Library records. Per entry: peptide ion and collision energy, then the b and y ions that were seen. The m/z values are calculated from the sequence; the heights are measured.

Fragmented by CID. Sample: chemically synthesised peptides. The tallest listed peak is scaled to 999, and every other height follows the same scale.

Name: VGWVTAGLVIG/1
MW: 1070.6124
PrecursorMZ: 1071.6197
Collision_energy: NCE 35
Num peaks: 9
442.245 30 b4
529.334 10 y6
543.293 10 b5
614.330 40 b6
630.382 20 y7
671.351 20 b7
784.435 480 b8
883.504 999 b9
996.588 899 b10

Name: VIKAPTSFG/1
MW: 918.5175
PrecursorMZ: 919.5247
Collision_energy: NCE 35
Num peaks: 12
310.140 20 y3
341.255 90 b3
411.187 30 y4
412.292 360 b4
508.240 999 y5
509.345 30 b5
579.277 679 y6
610.392 50 b6
697.424 240 b7
707.372 649 y7
820.456 40 y8
844.493 679 b8

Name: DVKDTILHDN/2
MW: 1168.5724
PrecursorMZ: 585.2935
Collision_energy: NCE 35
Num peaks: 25
215.103 40 b2
248.088 70 y2
280.140 50 b5++
306.161 20 y5++
336.682 30 b6++
343.198 140 b3
356.685 100 y6++
385.147 320 y3
414.198 100 y7++
458.225 200 b4
461.753 320 b8++
478.246 839 y8++
498.231 370 y4
519.267 839 b9++
527.780 999 y9++
559.272 180 b5
611.315 70 y5
672.356 130 b6
712.362 180 y6
785.440 230 b7
827.389 500 y7
922.499 160 b8
955.484 180 y8
1037.526 20 b9
1054.553 30 y9

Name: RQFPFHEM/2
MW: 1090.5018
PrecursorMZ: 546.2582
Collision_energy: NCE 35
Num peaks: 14
265.148 10 b4++
279.101 40 y2
285.167 30 b2
404.178 40 y6++
407.211 539 b6++
416.160 100 y3
432.235 130 b3
471.733 999 b7++
529.288 50 b4
660.281 80 y5
676.357 420 b5
807.349 10 y6
813.415 210 b6
942.458 10 b7

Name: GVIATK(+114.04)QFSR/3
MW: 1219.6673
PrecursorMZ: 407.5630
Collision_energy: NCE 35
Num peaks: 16
157.097 120 b2
175.119 20 y1
262.151 30 y2
269.143 10 y4++
270.181 60 b3
341.218 40 b4
342.706 40 b6++
390.212 60 y5++
440.735 100 y6++
442.266 20 b5
476.254 350 y7++
480.269 20 b8++
523.785 180 b9++
532.796 999 y8++
537.278 50 y4
582.330 10 y9++

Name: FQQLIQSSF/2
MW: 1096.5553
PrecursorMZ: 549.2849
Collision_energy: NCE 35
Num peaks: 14
166.086 312 y1
253.118 167 y2
276.134 62 b2
340.150 229 y3
404.193 42 b3
468.209 999 y4
517.277 167 b4
581.293 125 y5
630.361 895 b5
694.377 42 y6
758.420 333 b6
845.452 125 b7
932.484 458 b8
950.494 83 y8

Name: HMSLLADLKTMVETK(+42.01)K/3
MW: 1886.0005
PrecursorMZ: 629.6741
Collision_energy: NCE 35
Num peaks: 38
235.115 10 b4++
269.107 160 b2
291.657 10 b5++
317.218 50 y2
323.692 10 y5++
327.176 40 b6++
356.139 30 b3
384.689 30 b7++
389.212 30 y6++
418.266 110 y3
439.736 20 y7++
441.231 120 b8++
469.223 60 b4
503.784 170 y8++
505.279 50 b9++
547.309 170 y4
555.802 120 b10++
560.326 999 y9++
582.307 140 b5
617.839 390 y10++
621.323 729 b11++
646.377 200 y5
653.344 110 b6
670.857 20 b12++
709.900 80 y12++
735.378 70 b13++
766.442 100 y13++
768.371 749 b7
777.417 220 y6
785.902 80 b14++
809.958 779 y14++
870.955 90 b15++
875.478 380 y15++
878.465 599 y7
881.455 290 b8
1006.560 50 y8
1009.550 60 b9
1110.598 10 b10

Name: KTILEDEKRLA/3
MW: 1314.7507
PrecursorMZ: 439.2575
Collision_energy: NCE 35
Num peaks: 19
228.663 10 b4++
244.171 30 y4++
308.692 529 y5++
343.234 20 b3
350.697 10 b6++
359.240 60 y3
366.206 180 y6++
415.219 70 b7++
430.727 210 y7++
456.318 20 b4
487.335 110 y4
543.811 380 y9++
557.317 20 b9++
585.361 130 b5
594.335 999 y10++
616.378 10 y5
700.388 170 b6
731.405 30 y6
860.447 10 y7

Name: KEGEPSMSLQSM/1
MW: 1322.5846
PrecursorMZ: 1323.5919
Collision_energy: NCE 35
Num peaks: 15
444.209 20 b4
478.233 10 y4
541.262 10 b5
565.265 20 y5
628.294 50 b6
696.305 30 y6
759.334 250 b7
846.366 170 b8
880.390 999 y8
959.450 470 b9
1009.433 30 y9
1066.454 110 y10
1087.509 709 b10
1174.541 410 b11
1195.497 100 y11

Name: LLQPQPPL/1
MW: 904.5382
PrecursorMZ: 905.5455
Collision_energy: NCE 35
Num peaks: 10
326.207 969 y3
355.234 120 b3
452.287 40 b4
454.266 20 y4
551.319 999 y5
580.345 490 b5
677.398 60 b6
679.377 190 y6
774.451 40 b7
792.461 20 y7

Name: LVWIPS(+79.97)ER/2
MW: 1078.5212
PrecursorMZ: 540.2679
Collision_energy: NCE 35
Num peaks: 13
175.119 40 y1
213.160 260 b2
304.162 20 y2
399.239 370 b3
434.192 500 y6++
471.160 160 y3
483.726 100 y7++
512.323 789 b4
568.213 959 y4
609.376 40 b5
681.297 250 y5
867.376 999 y6
905.417 30 b7

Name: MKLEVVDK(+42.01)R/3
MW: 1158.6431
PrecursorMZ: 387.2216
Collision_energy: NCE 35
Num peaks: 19
175.119 20 y1
187.117 10 b3++
230.629 70 y3++
260.143 40 b2
280.164 440 y4++
301.173 180 b5++
329.698 60 y5++
345.224 170 y2
350.707 370 b6++
373.227 30 b3
408.220 90 b7++
450.761 70 y7++
460.251 999 y3
502.269 90 b4
514.809 300 y8++
559.320 300 y4
601.338 420 b5
658.388 20 y5
700.406 30 b6

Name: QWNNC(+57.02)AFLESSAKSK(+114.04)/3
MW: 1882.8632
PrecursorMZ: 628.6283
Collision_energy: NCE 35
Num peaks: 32
238.645 10 y3++
261.156 90 y1
274.164 20 y4++
315.145 50 b2
317.680 50 y5++
348.188 20 y2
361.196 180 y6++
425.717 180 y7++
429.188 30 b3
476.283 480 y3
482.259 500 y8++
543.231 100 b4
547.320 589 y4
555.793 260 y9++
591.312 440 y10++
634.352 260 y5
671.327 310 y11++
703.262 120 b5
721.384 999 y6
728.348 589 y12++
768.849 60 b13++
774.299 250 b6
785.370 659 y13++
812.365 50 b14++
850.427 809 y7
878.410 80 y14++
921.367 370 b7
963.511 250 y8
1034.451 60 b8
1110.579 100 y9
1163.494 30 b9
1408.595 10 b12

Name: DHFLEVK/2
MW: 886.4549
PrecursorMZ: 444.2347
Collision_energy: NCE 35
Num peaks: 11
147.113 70 y1
246.181 799 y2
253.093 490 b2
375.224 30 y3
386.721 360 y6++
400.162 160 b3
488.308 160 y4
513.246 70 b4
635.376 769 y5
642.288 999 b5
741.357 160 b6